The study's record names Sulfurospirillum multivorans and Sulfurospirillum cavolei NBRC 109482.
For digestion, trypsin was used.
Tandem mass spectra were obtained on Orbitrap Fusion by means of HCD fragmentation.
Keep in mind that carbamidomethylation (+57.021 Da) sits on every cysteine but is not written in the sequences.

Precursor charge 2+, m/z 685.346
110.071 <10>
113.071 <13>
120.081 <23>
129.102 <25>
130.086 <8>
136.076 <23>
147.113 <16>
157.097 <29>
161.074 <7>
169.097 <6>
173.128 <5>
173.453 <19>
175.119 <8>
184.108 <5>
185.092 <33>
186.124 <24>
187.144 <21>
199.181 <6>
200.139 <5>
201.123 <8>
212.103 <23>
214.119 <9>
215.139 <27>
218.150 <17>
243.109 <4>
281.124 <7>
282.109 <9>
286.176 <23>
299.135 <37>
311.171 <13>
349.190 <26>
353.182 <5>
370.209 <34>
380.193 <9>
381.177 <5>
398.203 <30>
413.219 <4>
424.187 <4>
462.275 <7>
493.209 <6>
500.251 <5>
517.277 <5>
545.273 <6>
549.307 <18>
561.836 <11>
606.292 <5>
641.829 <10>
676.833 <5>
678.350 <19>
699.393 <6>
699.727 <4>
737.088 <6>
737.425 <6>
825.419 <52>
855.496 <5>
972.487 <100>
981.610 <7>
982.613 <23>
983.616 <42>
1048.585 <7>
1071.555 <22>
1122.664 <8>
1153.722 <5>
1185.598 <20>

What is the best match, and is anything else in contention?
  SPNVFFESIMAK	very high, 99%

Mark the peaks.
Imm-F at 120.081, y1-H2O at 129.102, y1-NH3 at 130.086, y1 at 147.113, a2 at 157.097, internal PN-CO at 184.108, b2 at 185.092, internal NV-CO at 186.124, y2-H2O at 200.139, y2-NH3 at 201.123, internal PN at 212.103, internal NV at 214.119, y2 at 218.150, b3-H2O at 281.124, b3-NH3 at 282.109, b3 at 299.135, internal PNV at 311.171, y3 at 349.190, a4 at 370.209, b4-H2O at 380.193, b4-NH3 at 381.177, b4 at 398.203, internal FFE at 424.187, y4 at 462.275, a5 at 517.277, b5 at 545.273, y5 at 549.307, y11 2+ at 641.829, precursor-NH3 2+ at 676.833, y6 at 678.350, y7 at 825.419, y8 at 972.487, y9 at 1071.555, y10 at 1185.598

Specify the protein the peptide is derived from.
Acetaldehyde dehydrogenase (acoD, A0AA86ANZ3, Sulfurospirillum multivorans), residues 260 to 271.